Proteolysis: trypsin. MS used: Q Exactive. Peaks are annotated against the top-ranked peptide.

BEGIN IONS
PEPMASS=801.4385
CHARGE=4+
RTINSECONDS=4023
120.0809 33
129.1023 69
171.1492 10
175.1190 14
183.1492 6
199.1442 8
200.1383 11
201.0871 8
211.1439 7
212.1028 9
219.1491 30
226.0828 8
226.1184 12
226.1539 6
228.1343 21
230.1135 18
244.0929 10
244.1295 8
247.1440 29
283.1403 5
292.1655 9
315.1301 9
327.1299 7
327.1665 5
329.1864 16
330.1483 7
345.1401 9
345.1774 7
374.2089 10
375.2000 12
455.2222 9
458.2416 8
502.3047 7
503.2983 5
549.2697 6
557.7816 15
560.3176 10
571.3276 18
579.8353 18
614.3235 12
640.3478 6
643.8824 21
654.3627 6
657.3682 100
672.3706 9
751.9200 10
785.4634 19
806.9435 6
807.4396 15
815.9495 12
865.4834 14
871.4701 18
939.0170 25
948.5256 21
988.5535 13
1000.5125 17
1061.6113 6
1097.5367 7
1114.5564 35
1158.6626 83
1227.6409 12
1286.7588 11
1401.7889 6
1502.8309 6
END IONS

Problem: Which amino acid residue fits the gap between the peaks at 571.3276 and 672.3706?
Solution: The spacing comes out at 101.0430. That corresponds to threonine (T), residue mass 101.0477.

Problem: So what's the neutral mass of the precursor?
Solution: 3201.725 Da, found by subtracting 1.00728 from the m/z and multiplying the difference by 4.

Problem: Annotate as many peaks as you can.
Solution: 175.1190 is y1, 503.2983 is y4, 560.3176 is y5, 657.3682 is y6, 329.1864 is y6++, 785.4634 is y7, 948.5256 is y8, 1061.6113 is y9, 1158.6626 is y10, 579.8353 is y10++, 1286.7588 is y11, 643.8824 is y11++, 1401.7889 is y12, 1502.8309 is y13, 751.9200 is y13++, 815.9495 is y14++, 865.4834 is y15++, 939.0170 is y16++, 988.5535 is y17++, 226.1539 is b2, 458.2416 is b4, 571.3276 is b5, 672.3706 is b6, 871.4701 is b8, 1000.5125 is b9, 1114.5564 is b10, 557.7816 is b10++, 1227.6409 is b11, 614.3235 is b11++, 640.3478 is y6-NH3, 806.9435 is y14-H2O++, 807.4396 is y14-NH3++, 654.3627 is b6-H2O, 1097.5367 is b10-NH3, 549.2697 is b10-NH3++, 183.1492 is PI-CO internal, 200.1383 is NI-CO internal, 201.0871 is AE internal, 211.1439 is PI internal, 212.1028 is TQ-H2O internal, 219.1491 is VF-CO internal, 226.0828 is EN-H2O internal, 228.1343 is NI internal, 230.1135 is TQ internal, 244.0929 is EN internal, 244.1295 is DK internal, 247.1440 is VF internal, 283.1403 is PGQ internal, 292.1655 is YK internal, 315.1301 is AEN internal, 327.1299 is QTD-H2O internal, 327.1665 is TDK-H2O internal, 330.1483 is PMT internal, 345.1401 is QTD internal, 345.1774 is TDK internal, 374.2089 is PIY internal, 375.2000 is FVQ internal, 502.3047 is KPIY internal, 120.0809 is imm F

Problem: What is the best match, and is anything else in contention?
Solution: KPMTITQAENIVFVQTDKPIYKPGQTVR
Assignment confidence: high